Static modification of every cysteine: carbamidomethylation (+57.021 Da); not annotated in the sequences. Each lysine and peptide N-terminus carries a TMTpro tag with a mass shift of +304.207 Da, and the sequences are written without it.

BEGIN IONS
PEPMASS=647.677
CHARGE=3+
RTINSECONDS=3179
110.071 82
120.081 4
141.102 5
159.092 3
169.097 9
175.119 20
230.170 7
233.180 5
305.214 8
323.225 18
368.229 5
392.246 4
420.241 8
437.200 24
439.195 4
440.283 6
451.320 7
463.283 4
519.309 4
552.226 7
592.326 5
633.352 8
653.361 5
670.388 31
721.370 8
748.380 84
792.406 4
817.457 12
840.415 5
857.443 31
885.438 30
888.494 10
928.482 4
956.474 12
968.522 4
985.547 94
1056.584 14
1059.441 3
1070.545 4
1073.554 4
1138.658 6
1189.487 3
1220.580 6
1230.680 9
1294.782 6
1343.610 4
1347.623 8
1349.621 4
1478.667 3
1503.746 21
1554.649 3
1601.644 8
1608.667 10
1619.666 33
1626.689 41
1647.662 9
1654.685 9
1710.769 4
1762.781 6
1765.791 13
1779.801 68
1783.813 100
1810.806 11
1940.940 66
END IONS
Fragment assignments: 175.119 = y1 +R, 670.388 = y6, 817.457 = y7 +F, 888.494 = y8 +A, 985.547 = y9 +P, 1056.584 = y10 +A, 420.241 = b1 +D, 519.309 = b2 +V, 633.352 = b3 +N, 748.380 = b4 +D, 885.438 = b5 +H, 956.474 = b6 +A, 368.229 = y3-NH3, 653.361 = y6-NH3, 968.522 = y9-NH3, 392.246 = a1, 857.443 = a5, 928.482 = a6, 141.102 = int. AP-CO, 169.097 = int. AP, 110.071 = immonium H, 120.081 = immonium F, 305.214 = cleaved tag
Sequence: DVNDHAPAFPTSPLR
Match probability: 0.99
PTMs: only the fixed ones
Explained intensity: 46%
Measured neutral mass: 1940.009 Da

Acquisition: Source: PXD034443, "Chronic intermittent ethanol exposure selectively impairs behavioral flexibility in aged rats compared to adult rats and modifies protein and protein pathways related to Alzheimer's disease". The sample was sourced from Rattus norvegicus. Sample details: material: hippocampus; time: aged (70 weeks old at start); tmt mix: ethanol gavage and water gavage rats; fraction: 20. Proteins were cut into peptides with trypsin. MS instrument: Q Exactive HF.